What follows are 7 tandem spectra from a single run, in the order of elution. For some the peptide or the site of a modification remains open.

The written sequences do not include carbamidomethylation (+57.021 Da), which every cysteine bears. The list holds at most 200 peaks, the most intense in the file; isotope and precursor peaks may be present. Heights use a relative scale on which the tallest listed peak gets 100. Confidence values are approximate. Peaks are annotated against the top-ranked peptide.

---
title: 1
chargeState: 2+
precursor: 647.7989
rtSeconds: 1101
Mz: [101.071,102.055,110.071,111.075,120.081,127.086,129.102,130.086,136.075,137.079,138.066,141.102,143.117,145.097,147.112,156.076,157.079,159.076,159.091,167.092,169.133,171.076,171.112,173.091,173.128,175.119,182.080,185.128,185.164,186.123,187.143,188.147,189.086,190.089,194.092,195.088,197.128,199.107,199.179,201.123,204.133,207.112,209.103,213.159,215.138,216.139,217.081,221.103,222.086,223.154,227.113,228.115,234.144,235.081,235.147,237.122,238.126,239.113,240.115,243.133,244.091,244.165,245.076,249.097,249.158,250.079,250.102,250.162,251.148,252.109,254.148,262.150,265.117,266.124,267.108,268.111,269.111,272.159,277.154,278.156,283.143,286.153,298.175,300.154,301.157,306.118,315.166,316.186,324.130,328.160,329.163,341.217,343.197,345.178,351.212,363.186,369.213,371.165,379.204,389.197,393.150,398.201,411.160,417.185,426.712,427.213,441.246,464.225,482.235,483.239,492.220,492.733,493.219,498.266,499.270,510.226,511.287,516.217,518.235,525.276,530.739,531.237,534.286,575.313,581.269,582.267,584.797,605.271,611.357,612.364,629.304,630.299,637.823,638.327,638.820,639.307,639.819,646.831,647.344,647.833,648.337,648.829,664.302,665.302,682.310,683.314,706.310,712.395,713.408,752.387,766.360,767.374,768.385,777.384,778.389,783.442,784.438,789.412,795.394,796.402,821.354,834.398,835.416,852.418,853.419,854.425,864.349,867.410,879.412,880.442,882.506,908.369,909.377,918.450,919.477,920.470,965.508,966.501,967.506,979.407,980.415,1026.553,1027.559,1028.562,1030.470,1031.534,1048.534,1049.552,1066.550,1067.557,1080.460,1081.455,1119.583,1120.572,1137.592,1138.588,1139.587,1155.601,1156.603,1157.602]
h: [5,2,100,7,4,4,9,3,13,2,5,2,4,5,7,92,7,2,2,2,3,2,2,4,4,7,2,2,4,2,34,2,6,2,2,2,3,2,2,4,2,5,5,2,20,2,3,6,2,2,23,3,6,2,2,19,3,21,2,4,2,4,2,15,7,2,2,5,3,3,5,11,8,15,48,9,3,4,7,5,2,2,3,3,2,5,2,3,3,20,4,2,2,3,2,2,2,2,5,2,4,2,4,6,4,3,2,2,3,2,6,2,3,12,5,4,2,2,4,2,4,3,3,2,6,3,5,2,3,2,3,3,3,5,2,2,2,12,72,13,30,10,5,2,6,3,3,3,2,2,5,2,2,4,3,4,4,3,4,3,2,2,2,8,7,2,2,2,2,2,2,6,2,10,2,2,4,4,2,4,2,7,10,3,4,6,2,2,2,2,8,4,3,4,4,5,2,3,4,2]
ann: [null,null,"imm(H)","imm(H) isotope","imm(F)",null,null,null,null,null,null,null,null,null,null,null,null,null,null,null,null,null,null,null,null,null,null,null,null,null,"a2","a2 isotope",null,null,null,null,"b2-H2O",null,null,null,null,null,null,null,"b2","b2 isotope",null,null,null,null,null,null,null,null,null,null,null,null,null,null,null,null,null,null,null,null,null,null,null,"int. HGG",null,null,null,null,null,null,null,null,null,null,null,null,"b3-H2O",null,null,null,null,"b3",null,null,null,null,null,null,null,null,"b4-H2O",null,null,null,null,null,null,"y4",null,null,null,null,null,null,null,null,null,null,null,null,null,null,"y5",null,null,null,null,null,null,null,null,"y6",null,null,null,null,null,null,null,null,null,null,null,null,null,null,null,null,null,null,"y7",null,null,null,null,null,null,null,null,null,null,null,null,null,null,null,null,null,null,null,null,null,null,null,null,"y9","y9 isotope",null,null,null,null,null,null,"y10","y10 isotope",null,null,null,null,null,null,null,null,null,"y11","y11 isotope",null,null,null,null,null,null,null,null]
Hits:
  TLTASDTSTHGGF, likely
Observed mass: 1293.583 Da

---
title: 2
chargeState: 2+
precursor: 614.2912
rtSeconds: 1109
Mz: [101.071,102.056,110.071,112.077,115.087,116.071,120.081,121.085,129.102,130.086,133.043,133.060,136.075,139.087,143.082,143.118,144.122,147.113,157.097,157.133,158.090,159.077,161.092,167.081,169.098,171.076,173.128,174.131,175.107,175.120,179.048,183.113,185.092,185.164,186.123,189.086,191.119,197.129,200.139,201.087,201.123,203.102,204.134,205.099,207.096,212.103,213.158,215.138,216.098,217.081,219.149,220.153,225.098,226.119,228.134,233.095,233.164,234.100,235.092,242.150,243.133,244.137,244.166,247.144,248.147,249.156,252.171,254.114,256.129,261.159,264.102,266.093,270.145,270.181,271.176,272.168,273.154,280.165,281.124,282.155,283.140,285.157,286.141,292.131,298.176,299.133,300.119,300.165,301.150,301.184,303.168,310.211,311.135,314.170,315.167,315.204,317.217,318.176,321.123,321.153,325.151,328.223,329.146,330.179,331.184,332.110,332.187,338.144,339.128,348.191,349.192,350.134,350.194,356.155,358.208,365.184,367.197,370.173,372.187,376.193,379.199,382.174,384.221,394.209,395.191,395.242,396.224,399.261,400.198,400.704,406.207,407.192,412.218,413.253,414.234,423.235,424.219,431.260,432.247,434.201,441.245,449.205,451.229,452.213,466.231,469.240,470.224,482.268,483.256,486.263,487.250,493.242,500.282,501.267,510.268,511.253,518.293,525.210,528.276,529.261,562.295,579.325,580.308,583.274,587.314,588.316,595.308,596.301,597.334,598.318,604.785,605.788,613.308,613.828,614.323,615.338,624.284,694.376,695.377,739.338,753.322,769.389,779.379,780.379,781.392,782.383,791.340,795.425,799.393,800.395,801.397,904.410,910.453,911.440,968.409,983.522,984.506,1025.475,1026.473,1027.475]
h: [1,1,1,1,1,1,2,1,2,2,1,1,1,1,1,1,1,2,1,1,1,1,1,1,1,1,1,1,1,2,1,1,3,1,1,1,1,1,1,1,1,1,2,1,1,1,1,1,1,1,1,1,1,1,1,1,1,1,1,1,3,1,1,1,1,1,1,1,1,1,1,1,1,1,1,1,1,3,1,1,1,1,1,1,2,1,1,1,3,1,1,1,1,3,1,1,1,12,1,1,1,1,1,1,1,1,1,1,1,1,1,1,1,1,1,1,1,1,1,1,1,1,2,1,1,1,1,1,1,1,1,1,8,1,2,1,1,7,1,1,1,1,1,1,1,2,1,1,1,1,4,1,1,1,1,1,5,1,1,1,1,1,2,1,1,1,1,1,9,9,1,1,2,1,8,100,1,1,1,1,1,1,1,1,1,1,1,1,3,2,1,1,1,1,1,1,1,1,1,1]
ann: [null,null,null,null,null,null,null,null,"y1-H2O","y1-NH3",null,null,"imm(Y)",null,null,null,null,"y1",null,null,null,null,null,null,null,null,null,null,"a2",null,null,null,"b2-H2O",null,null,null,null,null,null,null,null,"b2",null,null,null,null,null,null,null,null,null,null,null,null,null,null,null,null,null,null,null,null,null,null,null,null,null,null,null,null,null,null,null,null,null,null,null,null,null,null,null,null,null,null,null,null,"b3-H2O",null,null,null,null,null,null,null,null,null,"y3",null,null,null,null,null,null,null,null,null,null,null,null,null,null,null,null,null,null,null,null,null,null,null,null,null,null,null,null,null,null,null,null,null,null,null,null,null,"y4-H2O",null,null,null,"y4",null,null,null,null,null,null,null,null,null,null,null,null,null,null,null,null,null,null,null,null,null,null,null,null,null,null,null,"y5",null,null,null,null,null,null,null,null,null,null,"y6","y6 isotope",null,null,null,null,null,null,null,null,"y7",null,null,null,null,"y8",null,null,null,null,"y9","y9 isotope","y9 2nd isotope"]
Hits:
  TTDDTVYDAVK, probable
Mods: none
Error: +1.0 ppm
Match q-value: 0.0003
Observed mass: 1226.568 Da

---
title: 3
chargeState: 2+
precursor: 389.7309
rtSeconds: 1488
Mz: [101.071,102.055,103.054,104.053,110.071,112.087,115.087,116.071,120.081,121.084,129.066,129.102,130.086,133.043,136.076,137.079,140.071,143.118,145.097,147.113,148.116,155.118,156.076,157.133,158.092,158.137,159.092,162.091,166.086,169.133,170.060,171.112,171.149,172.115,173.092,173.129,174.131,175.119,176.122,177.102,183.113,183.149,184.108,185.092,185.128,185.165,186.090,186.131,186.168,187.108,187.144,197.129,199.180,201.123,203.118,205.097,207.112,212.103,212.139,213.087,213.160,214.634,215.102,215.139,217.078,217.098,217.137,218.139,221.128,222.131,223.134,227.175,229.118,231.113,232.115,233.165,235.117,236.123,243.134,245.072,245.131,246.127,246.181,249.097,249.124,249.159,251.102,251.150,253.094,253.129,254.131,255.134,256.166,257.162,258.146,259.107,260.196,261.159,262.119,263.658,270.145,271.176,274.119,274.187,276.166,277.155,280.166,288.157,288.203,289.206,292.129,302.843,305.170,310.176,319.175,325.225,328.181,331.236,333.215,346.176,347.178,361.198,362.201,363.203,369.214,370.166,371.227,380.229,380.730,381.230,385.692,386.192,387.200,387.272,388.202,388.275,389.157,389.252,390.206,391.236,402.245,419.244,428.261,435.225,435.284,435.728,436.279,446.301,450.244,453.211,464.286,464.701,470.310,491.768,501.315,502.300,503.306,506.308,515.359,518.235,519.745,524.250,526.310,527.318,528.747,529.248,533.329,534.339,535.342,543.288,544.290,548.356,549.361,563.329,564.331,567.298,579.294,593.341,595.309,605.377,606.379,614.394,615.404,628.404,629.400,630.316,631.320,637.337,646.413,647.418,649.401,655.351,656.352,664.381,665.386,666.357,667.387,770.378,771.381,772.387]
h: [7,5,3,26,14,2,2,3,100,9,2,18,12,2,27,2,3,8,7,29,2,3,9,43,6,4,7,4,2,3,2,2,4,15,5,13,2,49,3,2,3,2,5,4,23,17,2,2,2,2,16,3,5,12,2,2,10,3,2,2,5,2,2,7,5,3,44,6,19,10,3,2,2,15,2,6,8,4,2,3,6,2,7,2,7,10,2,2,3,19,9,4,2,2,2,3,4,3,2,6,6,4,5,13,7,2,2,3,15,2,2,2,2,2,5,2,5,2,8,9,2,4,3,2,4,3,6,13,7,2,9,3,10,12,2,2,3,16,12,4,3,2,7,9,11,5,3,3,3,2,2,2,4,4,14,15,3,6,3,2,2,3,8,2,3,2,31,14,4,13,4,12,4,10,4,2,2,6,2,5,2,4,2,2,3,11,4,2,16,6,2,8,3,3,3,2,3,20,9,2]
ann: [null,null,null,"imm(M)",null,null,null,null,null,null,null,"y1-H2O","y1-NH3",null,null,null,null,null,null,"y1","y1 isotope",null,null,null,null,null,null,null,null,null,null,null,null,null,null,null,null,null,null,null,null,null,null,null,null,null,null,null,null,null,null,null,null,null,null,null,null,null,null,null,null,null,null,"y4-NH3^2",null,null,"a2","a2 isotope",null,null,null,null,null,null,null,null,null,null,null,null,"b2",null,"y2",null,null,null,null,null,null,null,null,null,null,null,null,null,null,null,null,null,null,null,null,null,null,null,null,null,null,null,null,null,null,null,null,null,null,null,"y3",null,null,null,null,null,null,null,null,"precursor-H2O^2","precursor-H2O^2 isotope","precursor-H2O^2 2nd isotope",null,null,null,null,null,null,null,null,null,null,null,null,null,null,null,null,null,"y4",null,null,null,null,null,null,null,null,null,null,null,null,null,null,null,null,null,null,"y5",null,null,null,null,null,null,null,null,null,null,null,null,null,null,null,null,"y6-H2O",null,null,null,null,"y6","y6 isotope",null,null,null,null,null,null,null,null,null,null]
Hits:
  MLSLSVK selected as M+1, likely
  MLTVSVK selected as M+1, unlikely
Observed mass: 777.447 Da (M+1 peak)

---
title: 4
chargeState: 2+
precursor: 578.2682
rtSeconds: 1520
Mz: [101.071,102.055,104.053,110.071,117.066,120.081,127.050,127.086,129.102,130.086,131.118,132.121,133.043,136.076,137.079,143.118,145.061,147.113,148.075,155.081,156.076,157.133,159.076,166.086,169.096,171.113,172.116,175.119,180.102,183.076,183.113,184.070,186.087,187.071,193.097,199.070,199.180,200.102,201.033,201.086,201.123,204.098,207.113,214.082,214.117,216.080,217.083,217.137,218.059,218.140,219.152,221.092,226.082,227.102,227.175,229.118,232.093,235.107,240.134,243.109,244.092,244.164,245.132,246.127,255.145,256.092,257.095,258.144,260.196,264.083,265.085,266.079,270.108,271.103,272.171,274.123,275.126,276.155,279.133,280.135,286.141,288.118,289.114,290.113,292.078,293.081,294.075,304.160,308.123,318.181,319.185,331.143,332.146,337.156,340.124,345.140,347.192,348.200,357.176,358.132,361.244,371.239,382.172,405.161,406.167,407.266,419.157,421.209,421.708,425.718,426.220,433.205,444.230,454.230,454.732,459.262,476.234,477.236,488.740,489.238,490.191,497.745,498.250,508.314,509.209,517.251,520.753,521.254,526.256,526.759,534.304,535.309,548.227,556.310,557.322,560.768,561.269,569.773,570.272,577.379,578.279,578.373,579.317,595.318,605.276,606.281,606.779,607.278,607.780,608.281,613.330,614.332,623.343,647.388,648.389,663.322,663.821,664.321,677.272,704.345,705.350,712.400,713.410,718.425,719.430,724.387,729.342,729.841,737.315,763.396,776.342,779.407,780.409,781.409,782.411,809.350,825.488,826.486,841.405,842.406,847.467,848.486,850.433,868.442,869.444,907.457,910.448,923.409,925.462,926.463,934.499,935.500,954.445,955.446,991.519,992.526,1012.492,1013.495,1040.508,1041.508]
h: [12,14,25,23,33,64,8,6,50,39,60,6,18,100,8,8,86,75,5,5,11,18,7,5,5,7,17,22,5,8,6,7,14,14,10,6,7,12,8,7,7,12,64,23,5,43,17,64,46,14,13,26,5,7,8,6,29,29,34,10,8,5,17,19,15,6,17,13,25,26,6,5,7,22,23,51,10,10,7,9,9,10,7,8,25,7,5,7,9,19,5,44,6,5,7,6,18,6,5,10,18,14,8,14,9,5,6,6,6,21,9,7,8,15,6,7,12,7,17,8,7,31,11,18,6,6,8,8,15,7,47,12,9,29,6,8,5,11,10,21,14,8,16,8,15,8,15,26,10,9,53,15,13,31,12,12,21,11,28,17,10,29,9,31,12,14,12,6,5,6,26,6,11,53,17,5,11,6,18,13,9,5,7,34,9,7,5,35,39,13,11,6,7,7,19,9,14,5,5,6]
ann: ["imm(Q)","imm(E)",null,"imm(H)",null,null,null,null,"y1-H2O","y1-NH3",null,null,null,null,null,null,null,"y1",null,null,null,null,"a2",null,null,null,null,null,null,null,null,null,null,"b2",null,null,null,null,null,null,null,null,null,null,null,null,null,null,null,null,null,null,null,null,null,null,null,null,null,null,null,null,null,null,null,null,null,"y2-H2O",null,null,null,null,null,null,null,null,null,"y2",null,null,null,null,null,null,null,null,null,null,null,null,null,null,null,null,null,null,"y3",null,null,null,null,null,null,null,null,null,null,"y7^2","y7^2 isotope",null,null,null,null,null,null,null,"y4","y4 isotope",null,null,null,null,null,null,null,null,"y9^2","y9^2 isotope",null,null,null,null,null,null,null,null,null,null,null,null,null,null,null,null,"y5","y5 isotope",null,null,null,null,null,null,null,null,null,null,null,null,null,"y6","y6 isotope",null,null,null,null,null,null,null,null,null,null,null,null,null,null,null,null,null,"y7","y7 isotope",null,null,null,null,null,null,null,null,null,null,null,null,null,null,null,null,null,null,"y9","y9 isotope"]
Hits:
  DAQHVEEAEK, probable
Mods: none
Error: +1.3 ppm
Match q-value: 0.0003
Observed mass: 1154.522 Da

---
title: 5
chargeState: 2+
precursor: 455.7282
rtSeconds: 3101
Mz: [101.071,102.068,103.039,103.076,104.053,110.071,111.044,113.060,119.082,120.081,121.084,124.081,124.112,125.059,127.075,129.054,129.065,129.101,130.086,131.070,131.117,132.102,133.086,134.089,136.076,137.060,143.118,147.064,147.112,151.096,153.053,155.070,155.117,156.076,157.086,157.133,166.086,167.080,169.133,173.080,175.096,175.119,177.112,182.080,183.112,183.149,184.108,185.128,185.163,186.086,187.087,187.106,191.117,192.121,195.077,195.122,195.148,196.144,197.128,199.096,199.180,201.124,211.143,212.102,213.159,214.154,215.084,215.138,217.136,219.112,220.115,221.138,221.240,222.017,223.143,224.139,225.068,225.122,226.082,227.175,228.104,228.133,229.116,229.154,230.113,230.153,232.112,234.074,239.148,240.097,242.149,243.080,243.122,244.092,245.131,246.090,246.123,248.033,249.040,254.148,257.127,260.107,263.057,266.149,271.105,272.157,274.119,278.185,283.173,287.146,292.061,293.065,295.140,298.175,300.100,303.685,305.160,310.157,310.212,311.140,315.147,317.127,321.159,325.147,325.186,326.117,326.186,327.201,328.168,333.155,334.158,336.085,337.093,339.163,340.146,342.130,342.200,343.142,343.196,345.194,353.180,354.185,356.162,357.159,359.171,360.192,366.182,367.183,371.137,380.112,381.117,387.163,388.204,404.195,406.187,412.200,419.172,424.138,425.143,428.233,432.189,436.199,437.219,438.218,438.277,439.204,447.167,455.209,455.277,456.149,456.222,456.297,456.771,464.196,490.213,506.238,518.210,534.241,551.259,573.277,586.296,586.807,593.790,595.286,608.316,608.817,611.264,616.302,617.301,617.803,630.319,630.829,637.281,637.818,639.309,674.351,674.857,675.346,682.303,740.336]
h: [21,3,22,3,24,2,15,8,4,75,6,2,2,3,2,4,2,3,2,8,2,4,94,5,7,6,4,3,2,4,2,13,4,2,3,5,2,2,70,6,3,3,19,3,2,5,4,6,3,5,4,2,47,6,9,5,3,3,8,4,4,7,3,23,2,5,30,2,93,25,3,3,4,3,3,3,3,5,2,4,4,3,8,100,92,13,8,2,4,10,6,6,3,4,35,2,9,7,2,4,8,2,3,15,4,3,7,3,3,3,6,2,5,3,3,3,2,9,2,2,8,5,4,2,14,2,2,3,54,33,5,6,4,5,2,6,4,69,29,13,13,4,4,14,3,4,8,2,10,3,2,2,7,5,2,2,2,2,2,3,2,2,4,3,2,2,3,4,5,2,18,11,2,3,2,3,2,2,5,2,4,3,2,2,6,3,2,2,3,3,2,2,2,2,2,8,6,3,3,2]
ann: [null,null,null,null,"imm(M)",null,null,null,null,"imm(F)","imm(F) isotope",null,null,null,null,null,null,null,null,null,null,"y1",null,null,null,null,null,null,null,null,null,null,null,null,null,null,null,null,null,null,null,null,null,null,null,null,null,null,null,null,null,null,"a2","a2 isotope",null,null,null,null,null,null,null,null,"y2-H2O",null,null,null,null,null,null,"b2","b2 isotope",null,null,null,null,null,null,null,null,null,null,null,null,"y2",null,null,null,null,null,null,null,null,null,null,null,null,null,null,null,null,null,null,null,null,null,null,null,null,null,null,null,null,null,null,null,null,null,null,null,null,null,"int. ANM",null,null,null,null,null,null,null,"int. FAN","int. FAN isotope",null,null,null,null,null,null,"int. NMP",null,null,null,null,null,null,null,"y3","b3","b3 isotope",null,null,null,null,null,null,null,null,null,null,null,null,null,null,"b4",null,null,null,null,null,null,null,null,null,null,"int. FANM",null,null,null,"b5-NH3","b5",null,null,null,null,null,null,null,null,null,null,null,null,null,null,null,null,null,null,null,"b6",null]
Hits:
  AFFANMPL, possible
Observed mass: 909.442 Da

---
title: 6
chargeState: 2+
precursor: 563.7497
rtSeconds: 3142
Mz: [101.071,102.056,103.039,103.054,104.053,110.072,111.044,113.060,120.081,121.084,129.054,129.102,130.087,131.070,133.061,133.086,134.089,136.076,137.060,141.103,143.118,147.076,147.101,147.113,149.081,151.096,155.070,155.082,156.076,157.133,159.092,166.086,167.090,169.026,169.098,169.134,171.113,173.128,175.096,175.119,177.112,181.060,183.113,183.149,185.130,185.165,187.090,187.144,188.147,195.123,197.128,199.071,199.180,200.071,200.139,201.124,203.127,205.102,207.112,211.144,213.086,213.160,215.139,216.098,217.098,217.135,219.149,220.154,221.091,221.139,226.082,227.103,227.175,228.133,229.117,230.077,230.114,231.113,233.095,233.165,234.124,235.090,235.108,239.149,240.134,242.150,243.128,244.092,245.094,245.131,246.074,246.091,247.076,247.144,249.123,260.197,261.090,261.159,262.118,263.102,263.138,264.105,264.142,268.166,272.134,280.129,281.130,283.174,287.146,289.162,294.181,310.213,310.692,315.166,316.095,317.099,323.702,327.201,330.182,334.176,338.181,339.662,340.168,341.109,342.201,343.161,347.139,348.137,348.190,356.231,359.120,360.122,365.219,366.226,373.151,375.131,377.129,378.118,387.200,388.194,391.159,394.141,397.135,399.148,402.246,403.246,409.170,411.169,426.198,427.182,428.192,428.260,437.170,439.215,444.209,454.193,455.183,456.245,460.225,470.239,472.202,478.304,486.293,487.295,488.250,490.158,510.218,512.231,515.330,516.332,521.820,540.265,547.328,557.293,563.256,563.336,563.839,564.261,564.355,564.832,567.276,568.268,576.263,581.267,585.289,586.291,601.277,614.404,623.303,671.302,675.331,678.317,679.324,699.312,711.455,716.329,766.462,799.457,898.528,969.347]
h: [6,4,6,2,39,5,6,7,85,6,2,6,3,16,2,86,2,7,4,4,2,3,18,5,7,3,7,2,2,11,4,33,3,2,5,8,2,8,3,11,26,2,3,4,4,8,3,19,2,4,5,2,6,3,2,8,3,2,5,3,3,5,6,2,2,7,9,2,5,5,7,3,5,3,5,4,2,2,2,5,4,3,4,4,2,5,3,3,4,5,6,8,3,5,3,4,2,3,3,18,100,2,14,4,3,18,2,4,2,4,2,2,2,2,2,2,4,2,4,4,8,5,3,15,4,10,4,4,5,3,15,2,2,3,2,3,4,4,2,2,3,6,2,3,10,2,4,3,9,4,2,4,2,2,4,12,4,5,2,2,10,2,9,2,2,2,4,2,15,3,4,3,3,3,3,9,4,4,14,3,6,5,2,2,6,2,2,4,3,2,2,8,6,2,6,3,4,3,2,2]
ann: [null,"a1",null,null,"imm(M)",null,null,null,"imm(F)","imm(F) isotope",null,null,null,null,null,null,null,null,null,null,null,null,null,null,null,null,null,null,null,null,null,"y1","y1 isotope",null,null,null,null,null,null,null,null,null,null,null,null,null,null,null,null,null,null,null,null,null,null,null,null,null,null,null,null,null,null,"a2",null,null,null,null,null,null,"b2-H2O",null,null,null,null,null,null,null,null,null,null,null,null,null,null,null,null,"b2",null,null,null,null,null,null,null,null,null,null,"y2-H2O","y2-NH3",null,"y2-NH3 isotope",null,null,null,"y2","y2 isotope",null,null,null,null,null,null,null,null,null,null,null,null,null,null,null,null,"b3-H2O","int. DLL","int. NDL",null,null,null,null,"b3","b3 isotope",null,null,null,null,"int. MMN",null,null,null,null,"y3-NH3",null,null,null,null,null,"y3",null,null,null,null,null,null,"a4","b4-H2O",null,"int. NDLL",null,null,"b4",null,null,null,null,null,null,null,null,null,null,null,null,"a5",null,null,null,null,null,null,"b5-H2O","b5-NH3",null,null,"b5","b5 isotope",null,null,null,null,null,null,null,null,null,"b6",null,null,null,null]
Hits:
  ENDLLMMNF, confident
Mods: none
Error: +1.2 ppm
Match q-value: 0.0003
Observed mass: 1125.485 Da

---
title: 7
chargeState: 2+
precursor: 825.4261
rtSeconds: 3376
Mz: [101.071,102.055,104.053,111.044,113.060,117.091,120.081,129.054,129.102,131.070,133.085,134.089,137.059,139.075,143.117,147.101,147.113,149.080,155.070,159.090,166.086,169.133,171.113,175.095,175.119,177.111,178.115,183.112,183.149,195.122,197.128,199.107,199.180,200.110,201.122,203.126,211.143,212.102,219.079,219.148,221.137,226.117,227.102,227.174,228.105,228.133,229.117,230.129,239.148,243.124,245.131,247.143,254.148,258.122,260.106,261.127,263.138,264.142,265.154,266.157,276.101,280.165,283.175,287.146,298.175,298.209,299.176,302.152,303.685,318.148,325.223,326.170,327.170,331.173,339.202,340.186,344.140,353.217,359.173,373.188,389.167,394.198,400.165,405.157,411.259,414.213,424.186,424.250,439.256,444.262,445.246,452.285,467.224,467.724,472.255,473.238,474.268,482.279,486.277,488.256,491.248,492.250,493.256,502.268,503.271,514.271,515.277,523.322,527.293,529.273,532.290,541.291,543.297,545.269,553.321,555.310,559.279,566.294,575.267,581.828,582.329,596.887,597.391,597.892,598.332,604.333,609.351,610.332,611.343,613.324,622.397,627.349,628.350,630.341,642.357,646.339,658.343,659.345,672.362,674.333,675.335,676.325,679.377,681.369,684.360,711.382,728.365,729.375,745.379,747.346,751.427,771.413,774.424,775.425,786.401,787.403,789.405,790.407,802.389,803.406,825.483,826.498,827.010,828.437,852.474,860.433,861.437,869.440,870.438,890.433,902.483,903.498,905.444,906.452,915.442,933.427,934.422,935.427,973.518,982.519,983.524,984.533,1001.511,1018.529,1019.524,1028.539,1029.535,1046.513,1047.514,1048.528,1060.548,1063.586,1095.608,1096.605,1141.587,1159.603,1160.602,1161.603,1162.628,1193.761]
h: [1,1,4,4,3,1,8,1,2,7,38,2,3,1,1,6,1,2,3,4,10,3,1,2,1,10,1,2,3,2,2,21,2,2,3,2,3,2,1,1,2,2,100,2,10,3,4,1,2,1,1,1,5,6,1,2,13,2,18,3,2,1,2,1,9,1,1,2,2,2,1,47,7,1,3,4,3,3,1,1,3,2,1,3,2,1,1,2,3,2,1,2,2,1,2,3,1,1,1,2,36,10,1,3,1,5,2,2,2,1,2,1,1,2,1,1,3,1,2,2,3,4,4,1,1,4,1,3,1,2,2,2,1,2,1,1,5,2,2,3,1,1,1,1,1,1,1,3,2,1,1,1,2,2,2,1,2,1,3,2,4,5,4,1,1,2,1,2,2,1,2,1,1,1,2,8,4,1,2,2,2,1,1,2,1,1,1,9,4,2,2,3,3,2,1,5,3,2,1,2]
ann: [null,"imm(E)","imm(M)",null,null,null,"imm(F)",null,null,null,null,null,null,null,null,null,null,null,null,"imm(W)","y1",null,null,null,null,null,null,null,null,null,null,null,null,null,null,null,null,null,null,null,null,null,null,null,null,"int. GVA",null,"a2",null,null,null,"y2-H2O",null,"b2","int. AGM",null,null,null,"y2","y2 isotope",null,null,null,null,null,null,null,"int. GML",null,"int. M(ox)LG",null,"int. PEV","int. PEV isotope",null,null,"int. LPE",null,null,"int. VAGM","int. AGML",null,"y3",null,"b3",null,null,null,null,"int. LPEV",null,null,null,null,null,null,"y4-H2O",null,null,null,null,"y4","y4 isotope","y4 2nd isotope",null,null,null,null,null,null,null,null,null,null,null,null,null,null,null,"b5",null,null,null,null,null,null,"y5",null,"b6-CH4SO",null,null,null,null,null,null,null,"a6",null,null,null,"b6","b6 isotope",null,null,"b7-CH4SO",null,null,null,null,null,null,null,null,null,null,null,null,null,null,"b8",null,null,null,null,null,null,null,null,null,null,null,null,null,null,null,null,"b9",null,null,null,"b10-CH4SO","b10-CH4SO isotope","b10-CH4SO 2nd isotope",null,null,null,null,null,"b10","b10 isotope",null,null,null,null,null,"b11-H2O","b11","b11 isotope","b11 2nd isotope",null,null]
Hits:
  WAM(ox)LGVAGMLLPEVF, possible
  WAMLGVAGM(ox)LLPEVF, possible
Observed mass: 1648.838 Da

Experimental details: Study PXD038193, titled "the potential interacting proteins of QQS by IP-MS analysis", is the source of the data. In terms of species, the sample is from Arabidopsis thaliana. Sample details: material: anthers; time: flower stage 12-15; genotype: wild type; extract: anti-FLAG immunoprecipitation. The peptides come from proteins digested with trypsin. Acquisition: HCD on LTQ.